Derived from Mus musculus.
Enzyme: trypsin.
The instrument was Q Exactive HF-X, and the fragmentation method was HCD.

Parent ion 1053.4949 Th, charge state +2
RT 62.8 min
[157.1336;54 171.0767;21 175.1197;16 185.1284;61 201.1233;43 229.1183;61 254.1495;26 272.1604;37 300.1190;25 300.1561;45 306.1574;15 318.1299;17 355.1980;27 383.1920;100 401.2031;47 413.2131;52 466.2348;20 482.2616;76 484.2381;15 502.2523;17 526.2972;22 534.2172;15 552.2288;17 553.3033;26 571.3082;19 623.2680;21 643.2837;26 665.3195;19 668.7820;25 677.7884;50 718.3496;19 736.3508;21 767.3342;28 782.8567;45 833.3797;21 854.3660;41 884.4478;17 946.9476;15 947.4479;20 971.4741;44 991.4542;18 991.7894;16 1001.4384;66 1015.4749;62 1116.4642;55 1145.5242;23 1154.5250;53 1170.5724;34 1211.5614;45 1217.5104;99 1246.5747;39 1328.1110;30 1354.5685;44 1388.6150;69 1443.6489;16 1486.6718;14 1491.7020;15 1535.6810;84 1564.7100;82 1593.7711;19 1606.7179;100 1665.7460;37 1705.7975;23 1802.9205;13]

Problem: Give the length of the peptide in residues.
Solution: Length: 19 residues.

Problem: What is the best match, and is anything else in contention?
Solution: DLATVAFCDAQSTQEIHEK, high

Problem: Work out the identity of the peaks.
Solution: 201.1233 -> a2+; 229.1183 -> b2+; 272.1604 -> a3+; 300.1561 -> b3+; 383.1920 -> b4-H2O+; 401.2031 -> b4+; 413.2131 -> y3+; 482.2616 -> b5-H2O+; 526.2972 -> y4+; 553.3033 -> b6-H2O+; 571.3082 -> b6+; 884.4478 -> y7+; 971.4741 -> y8+; 1170.5724 -> y10+; 1388.6150 -> y12+; 1535.6810 -> y13+; 1606.7179 -> y14+; 1705.7975 -> y15+
Apparently also in the isolation window: LASTEYAIYDHNITPLHTDFSGSSTERM, charge 3, m/z 1052.82; its peaks: 185.1284 -> b2+; 306.1574 -> y2+; 502.2523 -> b5+; 736.3508 -> b7+; 767.3342 -> y7+; 854.3660 -> y8+; 1001.4384 -> y9+; 1116.4642 -> y10+; 1217.5104 -> y11+; 1354.5685 -> y12+; 1491.7020 -> b13+; 1564.7100 -> y14+; 1665.7460 -> y15+